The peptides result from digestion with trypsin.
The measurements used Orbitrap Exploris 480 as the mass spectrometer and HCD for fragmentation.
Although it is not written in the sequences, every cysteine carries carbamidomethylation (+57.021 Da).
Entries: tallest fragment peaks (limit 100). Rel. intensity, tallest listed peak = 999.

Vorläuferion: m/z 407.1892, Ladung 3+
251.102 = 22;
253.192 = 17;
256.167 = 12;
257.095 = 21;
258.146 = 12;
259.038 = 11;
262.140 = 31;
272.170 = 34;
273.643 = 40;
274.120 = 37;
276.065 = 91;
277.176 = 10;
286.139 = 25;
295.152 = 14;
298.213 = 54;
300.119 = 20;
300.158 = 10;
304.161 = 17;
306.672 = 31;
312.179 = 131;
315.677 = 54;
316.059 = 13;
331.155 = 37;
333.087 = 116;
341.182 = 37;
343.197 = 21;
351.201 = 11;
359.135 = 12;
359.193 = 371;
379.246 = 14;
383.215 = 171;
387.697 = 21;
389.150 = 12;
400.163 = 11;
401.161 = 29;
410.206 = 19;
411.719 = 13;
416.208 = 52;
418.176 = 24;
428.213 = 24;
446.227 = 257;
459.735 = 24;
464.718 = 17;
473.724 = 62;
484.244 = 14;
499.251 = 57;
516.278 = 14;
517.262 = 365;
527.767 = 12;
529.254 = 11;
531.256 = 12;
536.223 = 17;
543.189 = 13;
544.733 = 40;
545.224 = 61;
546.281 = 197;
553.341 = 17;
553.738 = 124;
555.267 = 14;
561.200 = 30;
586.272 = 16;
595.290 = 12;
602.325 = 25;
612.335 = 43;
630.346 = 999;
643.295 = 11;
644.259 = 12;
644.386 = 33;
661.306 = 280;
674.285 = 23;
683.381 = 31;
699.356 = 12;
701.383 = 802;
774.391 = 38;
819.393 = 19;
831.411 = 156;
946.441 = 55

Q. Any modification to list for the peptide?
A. No modification to report.

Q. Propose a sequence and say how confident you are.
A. ICDGLDYAHR
Confidence: 0.90
Other possibilities: LCDGLDYAHR [0.05]
These differ only by I and L, which have the same mass.

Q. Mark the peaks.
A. 273.643 y4++, 274.120 b2, 286.139 DGL internal, 295.152 y2-NH3, 312.179 y2, 331.155 y5++, 333.087 CDG internal, 383.215 y3, 387.697 y6++, 389.150 b3, 416.208 y7++, 464.718 y8-H2O++, 473.724 y8++, 529.254 y4-NH3, 544.733 y9-H2O++, 545.224 y9-NH3++, 546.281 y4, 553.738 y9++, 643.295 y5-H2O, 661.306 y5, 674.285 b6, 774.391 y6, 831.411 y7, 946.441 y8
Further peaks fit a co-eluting peptide: IALASPDK [z=2] - 262.140 y2, 298.213 b3, 359.193 y3, 446.227 y4, 517.262 y5, 630.346 y6, 701.383 y7